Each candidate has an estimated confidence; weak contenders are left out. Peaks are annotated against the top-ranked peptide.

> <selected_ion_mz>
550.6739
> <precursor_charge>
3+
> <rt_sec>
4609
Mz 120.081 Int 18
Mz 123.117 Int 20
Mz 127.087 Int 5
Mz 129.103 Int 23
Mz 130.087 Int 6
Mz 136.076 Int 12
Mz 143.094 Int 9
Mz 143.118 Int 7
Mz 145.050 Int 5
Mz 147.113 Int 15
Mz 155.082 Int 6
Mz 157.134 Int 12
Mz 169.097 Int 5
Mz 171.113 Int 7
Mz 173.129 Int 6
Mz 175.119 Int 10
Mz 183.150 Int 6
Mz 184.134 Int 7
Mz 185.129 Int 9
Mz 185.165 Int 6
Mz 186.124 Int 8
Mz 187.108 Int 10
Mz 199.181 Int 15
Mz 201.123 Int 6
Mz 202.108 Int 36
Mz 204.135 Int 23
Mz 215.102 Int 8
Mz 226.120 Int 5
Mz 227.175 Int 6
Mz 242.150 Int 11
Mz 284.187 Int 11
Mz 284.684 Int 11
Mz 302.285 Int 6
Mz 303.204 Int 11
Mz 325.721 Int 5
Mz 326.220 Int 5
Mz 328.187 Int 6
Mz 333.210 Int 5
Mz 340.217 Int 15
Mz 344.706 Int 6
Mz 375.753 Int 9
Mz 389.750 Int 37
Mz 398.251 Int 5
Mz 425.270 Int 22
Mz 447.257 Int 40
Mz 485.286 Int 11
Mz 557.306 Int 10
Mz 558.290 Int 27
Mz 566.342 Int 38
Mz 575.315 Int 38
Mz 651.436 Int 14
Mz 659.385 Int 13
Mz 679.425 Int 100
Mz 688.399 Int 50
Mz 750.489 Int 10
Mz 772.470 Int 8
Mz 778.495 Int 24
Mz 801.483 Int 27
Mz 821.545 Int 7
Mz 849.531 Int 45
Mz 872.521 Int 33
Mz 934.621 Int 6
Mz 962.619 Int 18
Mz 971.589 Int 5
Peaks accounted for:
147.113  y1
204.135  y2
303.204  y3
447.257  y5
575.315  y6
688.399  y7
344.706  y7++
801.483  y8
872.521  y9
971.589  y10
398.251  b3
566.342  b5
679.425  b6
340.217  b6++
778.495  b7
389.750  b7++
849.531  b8
425.270  b8++
962.619  b9
129.103  y1-H2O
130.087  y1-NH3
186.124  y2-H2O
187.108  y2-NH3
557.306  y6-H2O
558.290  y6-NH3
651.436  a6
934.621  a9
143.118  VA-CO internal
157.134  AL-CO internal
169.097  PA internal
171.113  VA internal
185.129  AL internal
199.181  LI-CO internal
227.175  LI internal
242.150  IQ internal
Assignment: QRLPALVALIQGSVGK
Confidence: 99%
Precursor error: +0.6 ppm; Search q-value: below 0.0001; From protein: V-type proton ATPase subunit C (Esi_0048_0106, D7G2Q6); Position in protein: 113-128; Species: Ectocarpus siliculosus; Stretches of unproven order: Q1-L3, P4-A5, G12-S13

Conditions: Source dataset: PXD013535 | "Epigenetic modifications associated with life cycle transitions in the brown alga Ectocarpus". Species: Ectocarpus siliculosus. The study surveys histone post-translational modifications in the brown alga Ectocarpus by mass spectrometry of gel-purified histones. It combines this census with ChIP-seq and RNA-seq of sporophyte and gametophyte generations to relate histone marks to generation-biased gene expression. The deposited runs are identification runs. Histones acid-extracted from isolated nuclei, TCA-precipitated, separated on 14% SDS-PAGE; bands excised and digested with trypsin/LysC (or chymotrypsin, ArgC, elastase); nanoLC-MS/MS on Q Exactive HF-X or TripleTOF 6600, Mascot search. The sample: strain: Ec32; material: histones from isolated nuclei; extract: acid-extracted histones, SDS-PAGE gel band, protease digest. Digestion of the proteins employed trypsin. Acquisition details: instrument Q Exactive HF-X, fragmentation HCD.